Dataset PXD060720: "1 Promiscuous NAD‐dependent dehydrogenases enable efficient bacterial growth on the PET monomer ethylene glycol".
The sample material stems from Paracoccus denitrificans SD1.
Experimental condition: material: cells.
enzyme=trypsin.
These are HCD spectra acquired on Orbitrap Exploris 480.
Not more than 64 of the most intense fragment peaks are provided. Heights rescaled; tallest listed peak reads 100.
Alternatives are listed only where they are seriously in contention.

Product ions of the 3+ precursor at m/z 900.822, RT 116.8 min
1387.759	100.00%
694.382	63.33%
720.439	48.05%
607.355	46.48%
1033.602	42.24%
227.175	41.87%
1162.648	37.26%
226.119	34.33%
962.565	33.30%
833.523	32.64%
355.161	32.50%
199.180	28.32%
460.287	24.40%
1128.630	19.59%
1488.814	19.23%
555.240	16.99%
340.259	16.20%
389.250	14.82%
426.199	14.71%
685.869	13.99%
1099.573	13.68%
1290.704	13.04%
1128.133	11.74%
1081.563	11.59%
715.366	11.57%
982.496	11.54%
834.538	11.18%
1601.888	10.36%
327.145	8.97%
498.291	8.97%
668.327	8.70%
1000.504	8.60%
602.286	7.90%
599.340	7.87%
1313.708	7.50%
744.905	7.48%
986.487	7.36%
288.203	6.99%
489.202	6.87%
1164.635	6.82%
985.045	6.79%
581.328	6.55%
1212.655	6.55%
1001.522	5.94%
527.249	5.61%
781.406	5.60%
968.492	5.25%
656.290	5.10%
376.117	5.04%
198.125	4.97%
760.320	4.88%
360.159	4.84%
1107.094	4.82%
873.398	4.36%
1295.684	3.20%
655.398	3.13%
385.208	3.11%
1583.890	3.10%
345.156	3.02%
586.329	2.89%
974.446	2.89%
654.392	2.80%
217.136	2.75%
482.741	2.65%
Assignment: LLIMDEPTSVLTPQEAEILFATLR - 99%
PTMs: none; Formula: C122H202N28O38S; Intensity explained: 85%; Cleavages seen: 18 of 23; Organism: Paracoccus denitrificans; Observed mass: 2699.444 Da
Annotation:
1387.759	100.00% [y12]
694.382	63.33% [y12 2+]
720.439	48.05% [y6]
607.355	46.48% [y5]
1033.602	42.24% [y9]
227.175	41.87% [b2]
1162.648	37.26% [y10]
226.119	34.33% [int PQ]
962.565	33.30% [y8]
833.523	32.64% [y7]
355.161	32.50% [int PQE]
199.180	28.32% [a2]
460.287	24.40% [y4]
1128.630	19.59% [unassigned]
1488.814	19.23% [y13]
555.240	16.99% [int PQEAE]
340.259	16.20% [b3]
389.250	14.82% [y3]
426.199	14.71% [int PQEA]
685.869	13.99% [y12-NH3 2+]
1099.573	13.68% [b10]
1290.704	13.04% [y11]
1128.133	11.74% [unassigned]
1081.563	11.59% [b10-H2O]
715.366	11.57% [b6]
982.496	11.54% [b9-H2O]
834.538	11.18% [unassigned]
1601.888	10.36% [y14]
327.145	8.97% [unassigned]
498.291	8.97% [int PTSVL]
668.327	8.70% [int PQEAEI]
1000.504	8.60% [b9]
602.286	7.90% [unassigned]
599.340	7.87% [int PTSVLT]
1313.708	7.50% [b12]
744.905	7.48% [y13 2+]
986.487	7.36% [unassigned]
288.203	6.99% [y2]
489.202	6.87% [int IMDE]
1164.635	6.82% [unassigned]
985.045	6.79% [unassigned]
581.328	6.55% [unassigned]
1212.655	6.55% [b11]
1001.522	5.94% [unassigned]
527.249	5.61% [unassigned]
781.406	5.60% [unassigned]
968.492	5.25% [unassigned]
656.290	5.10% [unassigned]
376.117	5.04% [int MDE]
198.125	4.97% [int PQ-CO]
760.320	4.88% [unassigned]
360.159	4.84% [int IMD]
1107.094	4.82% [unassigned]
873.398	4.36% [unassigned]
1295.684	3.20% [b12-H2O]
655.398	3.13% [unassigned]
385.208	3.11% [int PTSV]
1583.890	3.10% [y14-H2O]
345.156	3.02% [unassigned]
586.329	2.89% [b5]
974.446	2.89% [unassigned]
654.392	2.80% [unassigned]
217.136	2.75% [unassigned]
482.741	2.65% [unassigned]